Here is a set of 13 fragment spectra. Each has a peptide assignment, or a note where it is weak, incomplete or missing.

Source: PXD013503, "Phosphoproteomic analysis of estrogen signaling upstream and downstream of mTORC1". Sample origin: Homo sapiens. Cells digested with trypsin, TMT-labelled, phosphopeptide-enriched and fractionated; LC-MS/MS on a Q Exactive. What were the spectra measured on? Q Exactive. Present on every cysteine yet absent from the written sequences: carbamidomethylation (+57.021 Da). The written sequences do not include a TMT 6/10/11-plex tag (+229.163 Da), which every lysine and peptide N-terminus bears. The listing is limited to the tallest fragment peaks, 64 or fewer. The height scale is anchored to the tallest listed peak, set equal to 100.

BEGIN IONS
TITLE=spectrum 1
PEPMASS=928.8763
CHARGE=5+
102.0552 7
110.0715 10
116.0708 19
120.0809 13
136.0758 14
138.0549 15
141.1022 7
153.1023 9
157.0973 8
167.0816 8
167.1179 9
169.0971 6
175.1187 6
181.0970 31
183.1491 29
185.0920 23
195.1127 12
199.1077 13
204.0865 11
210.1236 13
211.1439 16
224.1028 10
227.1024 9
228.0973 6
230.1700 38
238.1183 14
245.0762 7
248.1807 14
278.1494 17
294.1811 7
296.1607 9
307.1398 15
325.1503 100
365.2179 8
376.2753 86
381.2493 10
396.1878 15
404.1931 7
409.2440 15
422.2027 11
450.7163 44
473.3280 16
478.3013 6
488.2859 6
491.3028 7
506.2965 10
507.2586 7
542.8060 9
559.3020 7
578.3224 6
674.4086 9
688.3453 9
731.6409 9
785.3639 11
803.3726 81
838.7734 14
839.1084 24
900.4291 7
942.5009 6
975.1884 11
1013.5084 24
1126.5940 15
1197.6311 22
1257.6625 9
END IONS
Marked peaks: no ion series assigned
Rank 1: no confident match

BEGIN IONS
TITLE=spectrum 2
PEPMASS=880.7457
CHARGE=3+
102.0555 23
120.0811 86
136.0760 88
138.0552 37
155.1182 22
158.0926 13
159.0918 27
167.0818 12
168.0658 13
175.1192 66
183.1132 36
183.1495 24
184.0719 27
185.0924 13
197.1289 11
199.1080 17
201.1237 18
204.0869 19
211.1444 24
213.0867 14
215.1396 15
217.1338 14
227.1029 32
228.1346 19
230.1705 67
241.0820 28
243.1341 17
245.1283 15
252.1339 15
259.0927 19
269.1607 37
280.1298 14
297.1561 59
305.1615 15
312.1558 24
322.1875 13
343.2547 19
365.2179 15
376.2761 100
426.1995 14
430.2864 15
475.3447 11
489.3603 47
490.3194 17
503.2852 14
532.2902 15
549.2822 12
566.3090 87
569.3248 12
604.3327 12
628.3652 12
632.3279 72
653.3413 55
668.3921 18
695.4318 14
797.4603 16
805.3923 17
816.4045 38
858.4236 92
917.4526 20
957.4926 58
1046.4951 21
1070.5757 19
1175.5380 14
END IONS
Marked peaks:
imm E: 102.0555
imm F: 120.0811
imm Y: 136.0760
y1-NH3: 158.0926
internal SP-H2O: 167.0818
y1: 175.1192
internal SP: 185.0924
internal EP-CO: 199.1080
internal LE-CO: 215.1396
internal PF-CO: 217.1338
internal EP: 227.1029
internal LN: 228.1346
cleaved tag: 230.1705
internal EE-H2O: 241.0820
internal LE: 243.1341
internal PF: 245.1283
internal EE: 259.0927
y2-NH3: 305.1615
y2: 322.1875
b1: 343.2547
b2: 503.2852
y4-NH3: 549.2822
y4: 566.3090
a3: 604.3327
b3: 632.3279
y5: 653.3413
y6: 816.4045
b5: 858.4236
y7: 917.4526
b6: 957.4926
y8: 1046.4951
b7: 1070.5757
y9: 1175.5380
Rank 1: LCEPEVLNS[+79.9663]LEETYSPFFR via the M+1 peak - 80% / LCEPEVLN[+0.9840]S[+79.9663]LEETYSPFFR - 20%
The extra dalton could be deamidation or an isotope peak.
Taxon: Homo sapiens

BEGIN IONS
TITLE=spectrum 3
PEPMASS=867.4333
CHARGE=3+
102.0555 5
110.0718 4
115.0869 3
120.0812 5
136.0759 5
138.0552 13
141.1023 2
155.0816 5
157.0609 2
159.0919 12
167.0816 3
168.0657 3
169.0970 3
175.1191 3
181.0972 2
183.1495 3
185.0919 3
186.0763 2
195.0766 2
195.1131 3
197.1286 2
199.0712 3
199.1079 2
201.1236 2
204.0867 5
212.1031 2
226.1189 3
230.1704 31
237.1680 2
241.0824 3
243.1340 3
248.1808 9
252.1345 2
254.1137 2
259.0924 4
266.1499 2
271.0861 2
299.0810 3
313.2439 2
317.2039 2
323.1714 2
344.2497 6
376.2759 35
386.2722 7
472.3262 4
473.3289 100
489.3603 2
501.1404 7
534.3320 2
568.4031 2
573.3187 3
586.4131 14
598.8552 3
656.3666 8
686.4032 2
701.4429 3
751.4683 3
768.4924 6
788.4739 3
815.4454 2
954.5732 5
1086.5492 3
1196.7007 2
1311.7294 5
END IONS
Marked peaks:
imm E: 102.0555
imm W: 159.0919
internal PT-H2O: 181.0972
internal PT: 199.1079
cleaved tag: 230.1704
y2 2+: 237.1680
internal LE: 243.1340
y1: 376.2759
b1: 386.2722
y2: 473.3289
b7 2+: 534.3320
y3-H2O: 568.4031
y3: 586.4131
b8 2+: 598.8552
b9 2+: 656.3666
y4: 701.4429
b5-NH3: 751.4683
b5: 768.4924
y5: 788.4739
b6: 954.5732
b8: 1196.7007
b9: 1311.7294
Rank 1: RPTLAWLEDSS[+79.9663]SCSDIPK - 35% / RPTLAWLEDSSS[+79.9663]CSDIPK - 30% / RPTLAWLEDS[+79.9663]SSCSDIPK - 25%
Same sequence; the site is what is uncertain.
Taxon: Homo sapiens

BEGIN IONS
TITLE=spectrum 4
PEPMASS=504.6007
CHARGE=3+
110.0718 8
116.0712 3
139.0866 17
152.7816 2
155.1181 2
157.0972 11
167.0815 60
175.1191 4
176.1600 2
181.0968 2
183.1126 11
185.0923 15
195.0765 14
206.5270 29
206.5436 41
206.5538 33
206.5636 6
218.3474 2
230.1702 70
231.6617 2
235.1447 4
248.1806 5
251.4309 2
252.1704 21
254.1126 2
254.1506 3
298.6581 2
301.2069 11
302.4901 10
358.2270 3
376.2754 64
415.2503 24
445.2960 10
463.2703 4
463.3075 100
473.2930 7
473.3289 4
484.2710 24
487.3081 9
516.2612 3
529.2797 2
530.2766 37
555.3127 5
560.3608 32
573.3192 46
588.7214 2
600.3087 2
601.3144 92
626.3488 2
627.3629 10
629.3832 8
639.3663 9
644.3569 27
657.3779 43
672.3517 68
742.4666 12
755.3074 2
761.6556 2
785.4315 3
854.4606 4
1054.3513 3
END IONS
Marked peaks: no ion series assigned
Rank 1: unknown

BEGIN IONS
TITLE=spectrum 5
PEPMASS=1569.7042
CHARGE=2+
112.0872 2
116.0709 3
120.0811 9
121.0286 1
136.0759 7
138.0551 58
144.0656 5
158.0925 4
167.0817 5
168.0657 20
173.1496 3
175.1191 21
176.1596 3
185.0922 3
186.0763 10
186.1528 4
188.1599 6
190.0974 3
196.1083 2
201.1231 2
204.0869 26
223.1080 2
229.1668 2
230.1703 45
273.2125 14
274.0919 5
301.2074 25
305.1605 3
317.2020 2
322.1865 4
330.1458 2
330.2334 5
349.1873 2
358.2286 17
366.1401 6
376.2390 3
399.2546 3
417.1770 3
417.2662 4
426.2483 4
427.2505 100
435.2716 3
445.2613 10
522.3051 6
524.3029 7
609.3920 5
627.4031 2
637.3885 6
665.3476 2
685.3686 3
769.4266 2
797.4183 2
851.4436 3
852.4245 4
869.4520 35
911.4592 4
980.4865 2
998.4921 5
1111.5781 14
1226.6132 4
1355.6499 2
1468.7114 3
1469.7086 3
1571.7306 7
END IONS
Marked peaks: no ion series assigned
Rank 1: unknown

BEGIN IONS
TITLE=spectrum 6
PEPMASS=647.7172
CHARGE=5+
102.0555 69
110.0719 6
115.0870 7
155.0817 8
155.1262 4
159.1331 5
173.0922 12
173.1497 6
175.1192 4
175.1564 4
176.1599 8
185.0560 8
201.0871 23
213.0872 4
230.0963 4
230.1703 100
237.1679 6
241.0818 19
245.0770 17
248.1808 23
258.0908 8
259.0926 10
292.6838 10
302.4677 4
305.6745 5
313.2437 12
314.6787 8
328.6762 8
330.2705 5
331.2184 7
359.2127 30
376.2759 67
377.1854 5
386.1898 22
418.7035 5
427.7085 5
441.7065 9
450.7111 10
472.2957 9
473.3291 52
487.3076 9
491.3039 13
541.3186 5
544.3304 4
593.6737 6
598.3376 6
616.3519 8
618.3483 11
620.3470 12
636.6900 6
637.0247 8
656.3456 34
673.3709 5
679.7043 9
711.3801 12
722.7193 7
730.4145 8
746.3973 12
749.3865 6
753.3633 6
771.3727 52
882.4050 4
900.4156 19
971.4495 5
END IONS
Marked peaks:
imm E: 102.0555
cleaved tag: 230.1703
a1: 331.2184
b1: 359.2127
y1: 376.2759
b2: 472.2957
y2: 491.3039
b3-H3PO4: 541.3186
internal EKG: 544.3304
y9 3+: 593.6737
internal EEK-H2O: 598.3376
internal EEK: 616.3519
y6 2+: 618.3483
y3: 620.3470
y10 3+: 636.6900
y10 3+ isotope: 637.0247
b4-H3PO4: 656.3456
internal EEKG: 673.3709
y11 3+: 679.7043
y8 2+: 711.3801
y12 3+: 722.7193
y13 3+: 746.3973
y4: 749.3865
b5-H3PO4: 771.3727
b6-H3PO4: 900.4156
b7-H3PO4: 971.4495
Rank 1: EIS[+79.9663]DDEAEEEKGEKEEEDK - 99%
Mods: phosphorylation on S3 | Cleavages seen: 13 of 18

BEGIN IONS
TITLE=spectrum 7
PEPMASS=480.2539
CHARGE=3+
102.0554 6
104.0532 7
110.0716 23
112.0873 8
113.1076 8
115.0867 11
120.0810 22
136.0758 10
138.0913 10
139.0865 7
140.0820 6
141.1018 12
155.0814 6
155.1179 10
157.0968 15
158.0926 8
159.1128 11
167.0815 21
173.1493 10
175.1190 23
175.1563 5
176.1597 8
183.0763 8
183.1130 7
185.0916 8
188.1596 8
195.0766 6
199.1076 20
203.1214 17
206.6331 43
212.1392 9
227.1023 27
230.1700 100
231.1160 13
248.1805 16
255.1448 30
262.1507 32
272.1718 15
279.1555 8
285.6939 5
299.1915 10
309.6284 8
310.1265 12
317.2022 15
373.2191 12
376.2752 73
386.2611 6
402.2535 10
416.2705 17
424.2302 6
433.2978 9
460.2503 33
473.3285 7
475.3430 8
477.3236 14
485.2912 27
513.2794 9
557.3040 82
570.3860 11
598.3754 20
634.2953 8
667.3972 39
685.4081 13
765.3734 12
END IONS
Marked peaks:
imm R-NH3: 112.0873
y1-NH3: 158.0926
y1: 175.1190
cleaved tag: 230.1700
y2-NH3: 255.1448
y2: 272.1718
y5 2+: 279.1555
b1: 317.2022
y3: 373.2191
b2: 416.2705
y4: 460.2503
b3-H3PO4: 485.2912
y5: 557.3040
b4-H3PO4: 598.3754
b5-H3PO4: 685.4081
b5-H2O: 765.3734
Rank 1: SVS[+79.9663]ISVPSTPR - 90% / SVSIS[+79.9663]VPSTPR - 5%
Same sequence; the site is what is uncertain.
Mods: phosphorylation on S3 | Cleavages seen: 7 of 10 | Taxon: Homo sapiens

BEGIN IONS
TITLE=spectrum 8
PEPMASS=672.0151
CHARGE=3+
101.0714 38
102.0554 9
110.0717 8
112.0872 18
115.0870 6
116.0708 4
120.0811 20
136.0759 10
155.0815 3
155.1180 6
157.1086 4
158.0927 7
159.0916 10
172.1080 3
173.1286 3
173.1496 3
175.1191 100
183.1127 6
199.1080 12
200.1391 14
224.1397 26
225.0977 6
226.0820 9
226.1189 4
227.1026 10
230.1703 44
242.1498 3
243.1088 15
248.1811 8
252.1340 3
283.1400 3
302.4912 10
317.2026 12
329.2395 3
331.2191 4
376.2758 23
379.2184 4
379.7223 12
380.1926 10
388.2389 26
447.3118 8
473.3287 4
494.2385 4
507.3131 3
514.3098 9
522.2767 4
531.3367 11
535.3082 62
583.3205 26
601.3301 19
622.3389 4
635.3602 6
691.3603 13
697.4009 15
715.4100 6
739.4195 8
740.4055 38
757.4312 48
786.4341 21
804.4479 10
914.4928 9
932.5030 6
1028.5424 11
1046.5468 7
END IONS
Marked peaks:
imm Q: 101.0714
imm E: 102.0554
imm R-NH3: 112.0872
imm F: 120.0811
y1-H2O: 157.1086
y1-NH3: 158.0927
y1: 175.1191
internal PE-CO: 199.1080
internal PE: 227.1026
cleaved tag: 230.1703
internal LQ: 242.1498
internal QN: 243.1088
b1: 317.2026
y2: 331.2191
y6 2+: 379.2184
b2: 388.2389
a3: 507.3131
y4-NH3: 514.3098
y4: 531.3367
b3: 535.3082
internal PESLR: 583.3205
b4: 622.3389
b5-H3PO4: 691.3603
y6-H2O: 739.4195
y6-NH3: 740.4055
y6: 757.4312
b6-H3PO4: 804.4479
b7-H3PO4: 932.5030
b8-H3PO4: 1046.5468
Rank 1: SAFSS[+79.9663]LQNIPESLRR - 95%
Mods: phosphorylation on S5 | Cleavages seen: 8 of 14 | Taxon: Homo sapiens

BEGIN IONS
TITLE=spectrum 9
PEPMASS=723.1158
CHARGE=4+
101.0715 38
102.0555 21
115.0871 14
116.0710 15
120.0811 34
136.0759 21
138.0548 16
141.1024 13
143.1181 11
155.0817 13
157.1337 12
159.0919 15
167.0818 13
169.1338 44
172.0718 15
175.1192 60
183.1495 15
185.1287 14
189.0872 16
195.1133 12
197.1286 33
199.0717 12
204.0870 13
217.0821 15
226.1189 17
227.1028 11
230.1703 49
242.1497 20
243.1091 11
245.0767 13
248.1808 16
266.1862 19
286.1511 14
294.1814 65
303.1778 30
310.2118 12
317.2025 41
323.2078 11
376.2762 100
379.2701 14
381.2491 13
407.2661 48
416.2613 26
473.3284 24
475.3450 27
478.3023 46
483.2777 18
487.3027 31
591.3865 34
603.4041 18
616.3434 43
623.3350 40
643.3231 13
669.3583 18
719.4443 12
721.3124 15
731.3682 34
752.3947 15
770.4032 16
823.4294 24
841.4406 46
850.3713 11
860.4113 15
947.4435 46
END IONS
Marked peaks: no ion series assigned
Rank 1: no confident match

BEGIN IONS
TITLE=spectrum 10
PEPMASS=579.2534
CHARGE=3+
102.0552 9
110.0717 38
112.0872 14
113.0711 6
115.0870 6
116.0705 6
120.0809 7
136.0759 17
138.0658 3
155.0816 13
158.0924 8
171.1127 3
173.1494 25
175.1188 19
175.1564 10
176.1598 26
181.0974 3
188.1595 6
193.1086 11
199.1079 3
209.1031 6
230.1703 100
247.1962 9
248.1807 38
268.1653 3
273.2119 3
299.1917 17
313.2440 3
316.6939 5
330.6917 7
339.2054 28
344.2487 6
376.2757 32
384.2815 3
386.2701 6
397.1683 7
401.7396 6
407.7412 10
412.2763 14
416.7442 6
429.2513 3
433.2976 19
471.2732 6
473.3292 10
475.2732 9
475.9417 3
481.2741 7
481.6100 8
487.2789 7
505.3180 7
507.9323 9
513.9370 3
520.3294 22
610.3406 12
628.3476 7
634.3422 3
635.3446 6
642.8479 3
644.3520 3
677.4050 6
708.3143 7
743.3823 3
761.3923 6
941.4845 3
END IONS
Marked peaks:
imm E: 102.0552
imm R-NH3: 112.0872
cleaved tag: 230.1703
y1: 376.2757
b1: 397.1683
b2-H3PO4: 412.2763
y6-H3PO4 2+: 416.7442
y2: 433.2976
y7-H3PO4 2+: 481.2741
y3: 520.3294
b4-H3PO4: 708.3143
Rank 1: S[+79.9663]IS[+79.9663]ESS[+79.9663]RSGK - 45% / S[+79.9663]IS[+79.9663]ES[+79.9663]SRSGK - 40% / S[+79.9663]ISES[+79.9663]S[+79.9663]RSGK - 10%
Same sequence; the site is what is uncertain.
Taxon: Homo sapiens

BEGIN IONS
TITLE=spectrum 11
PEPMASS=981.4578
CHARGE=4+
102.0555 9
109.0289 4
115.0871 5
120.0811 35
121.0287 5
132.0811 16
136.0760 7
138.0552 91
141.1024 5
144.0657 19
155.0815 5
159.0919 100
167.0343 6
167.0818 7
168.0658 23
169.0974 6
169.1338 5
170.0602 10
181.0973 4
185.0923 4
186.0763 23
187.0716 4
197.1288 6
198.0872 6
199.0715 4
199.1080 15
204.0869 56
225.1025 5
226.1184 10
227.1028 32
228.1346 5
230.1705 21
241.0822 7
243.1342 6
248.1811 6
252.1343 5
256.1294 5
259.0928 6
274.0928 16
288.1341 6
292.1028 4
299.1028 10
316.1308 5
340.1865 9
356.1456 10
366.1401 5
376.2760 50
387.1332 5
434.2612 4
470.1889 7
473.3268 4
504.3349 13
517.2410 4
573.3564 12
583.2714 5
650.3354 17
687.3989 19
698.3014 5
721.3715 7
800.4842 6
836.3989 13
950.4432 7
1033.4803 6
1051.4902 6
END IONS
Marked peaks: no ion series assigned
Rank 1: no confident match

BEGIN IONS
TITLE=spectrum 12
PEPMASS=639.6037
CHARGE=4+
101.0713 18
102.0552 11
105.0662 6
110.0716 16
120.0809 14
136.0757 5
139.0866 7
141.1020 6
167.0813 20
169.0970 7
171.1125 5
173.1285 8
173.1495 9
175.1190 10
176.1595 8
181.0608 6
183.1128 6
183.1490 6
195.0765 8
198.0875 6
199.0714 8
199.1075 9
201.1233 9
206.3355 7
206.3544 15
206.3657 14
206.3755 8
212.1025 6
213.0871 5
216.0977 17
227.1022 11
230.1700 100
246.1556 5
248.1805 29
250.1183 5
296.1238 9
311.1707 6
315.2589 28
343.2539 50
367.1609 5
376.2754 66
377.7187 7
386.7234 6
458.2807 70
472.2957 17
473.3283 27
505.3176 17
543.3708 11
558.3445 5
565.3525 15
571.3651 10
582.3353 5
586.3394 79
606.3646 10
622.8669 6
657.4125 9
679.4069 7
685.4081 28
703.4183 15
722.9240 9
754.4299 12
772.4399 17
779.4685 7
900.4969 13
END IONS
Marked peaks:
imm Q: 101.0713
imm E: 102.0552
internal PT-CO: 171.1125
internal LS-CO: 173.1285
internal LS-H2O: 183.1128
internal SQ-H2O: 198.0875
internal PT: 199.1075
internal LS: 201.1233
internal SQ: 216.0977
cleaved tag: 230.1700
a1: 315.2589
b1: 343.2539
y1: 376.2754
y5-H3PO4 2+: 386.7234
b2: 472.2957
y2: 505.3176
a3: 558.3445
y6-H3PO4 2+: 565.3525
b3: 586.3394
y3: 606.3646
y7-H3PO4 2+: 622.8669
a4: 657.4125
y8-H3PO4 2+: 679.4069
b4: 685.4081
y4: 703.4183
y9-H3PO4 2+: 722.9240
b5-H2O: 754.4299
b5: 772.4399
y10-H3PO4 2+: 779.4685
b6: 900.4969
Rank 1: LENVSQLSLDKS[+79.9663]PTEK - 99%
Mods: phosphorylation on S12 | Cleavages seen: 10 of 15 | Taxon: Homo sapiens

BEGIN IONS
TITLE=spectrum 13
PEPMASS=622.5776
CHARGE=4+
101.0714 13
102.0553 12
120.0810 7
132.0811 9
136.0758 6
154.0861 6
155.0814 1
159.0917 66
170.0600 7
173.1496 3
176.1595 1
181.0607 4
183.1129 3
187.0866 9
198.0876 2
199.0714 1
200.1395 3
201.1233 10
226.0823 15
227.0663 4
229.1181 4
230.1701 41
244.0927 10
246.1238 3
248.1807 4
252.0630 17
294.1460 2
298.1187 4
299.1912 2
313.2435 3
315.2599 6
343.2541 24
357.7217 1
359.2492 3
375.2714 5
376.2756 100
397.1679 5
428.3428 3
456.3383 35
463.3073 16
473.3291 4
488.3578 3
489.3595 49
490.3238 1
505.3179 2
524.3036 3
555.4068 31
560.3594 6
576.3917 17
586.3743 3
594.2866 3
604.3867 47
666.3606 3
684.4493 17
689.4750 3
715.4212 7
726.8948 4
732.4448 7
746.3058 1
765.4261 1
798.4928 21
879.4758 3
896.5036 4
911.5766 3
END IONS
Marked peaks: no ion series assigned
Rank 1: unassigned